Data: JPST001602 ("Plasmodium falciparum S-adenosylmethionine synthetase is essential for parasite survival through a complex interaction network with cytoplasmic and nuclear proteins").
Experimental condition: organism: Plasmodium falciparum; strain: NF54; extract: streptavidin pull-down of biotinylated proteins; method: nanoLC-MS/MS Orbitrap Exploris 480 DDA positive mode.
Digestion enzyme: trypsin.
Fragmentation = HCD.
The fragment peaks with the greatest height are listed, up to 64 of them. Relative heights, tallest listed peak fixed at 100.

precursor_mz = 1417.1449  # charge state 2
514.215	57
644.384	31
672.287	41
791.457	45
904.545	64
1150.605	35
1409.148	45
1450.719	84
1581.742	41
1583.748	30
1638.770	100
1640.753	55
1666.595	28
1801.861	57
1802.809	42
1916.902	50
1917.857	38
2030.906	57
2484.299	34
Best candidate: DVDTTGTLDNYGMGNEMDIFNNLKR - probable
Bonds covered: 9 of 24 | Neutral mass: 2832.275 Da | Stretches of unproven order: D1-L8, D9-N10, G14-E16, M17-D18, N21-R25
Fragment annotation: 514.215 -> b5-18, 644.384 -> y5, 672.287 -> b7-18, 791.457 -> y6, 904.545 -> y7, 1150.605 -> y9, 1450.719 -> y12, 1581.742 -> y13, 1638.770 -> y14, 1801.861 -> y15, 2030.906 -> y17